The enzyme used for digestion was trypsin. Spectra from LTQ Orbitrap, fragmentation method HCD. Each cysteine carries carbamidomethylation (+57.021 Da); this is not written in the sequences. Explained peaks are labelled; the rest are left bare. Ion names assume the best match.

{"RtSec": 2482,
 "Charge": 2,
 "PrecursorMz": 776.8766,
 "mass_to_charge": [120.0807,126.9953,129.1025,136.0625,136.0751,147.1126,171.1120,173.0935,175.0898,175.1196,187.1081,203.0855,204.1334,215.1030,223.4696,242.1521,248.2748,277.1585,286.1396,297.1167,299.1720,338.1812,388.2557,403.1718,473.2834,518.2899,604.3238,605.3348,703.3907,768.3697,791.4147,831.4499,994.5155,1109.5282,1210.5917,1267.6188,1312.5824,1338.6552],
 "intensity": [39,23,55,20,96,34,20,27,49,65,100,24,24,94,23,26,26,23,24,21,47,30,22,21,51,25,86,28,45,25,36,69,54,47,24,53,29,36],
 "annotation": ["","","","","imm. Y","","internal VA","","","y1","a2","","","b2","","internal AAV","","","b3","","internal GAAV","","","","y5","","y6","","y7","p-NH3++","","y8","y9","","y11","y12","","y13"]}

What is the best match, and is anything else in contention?
DVAGTDYQVMGAAVR (secure, 99%)

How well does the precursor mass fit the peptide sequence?
Calc. m/z 776.8748, error +2.3 ppm.

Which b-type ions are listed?
b2 and b3.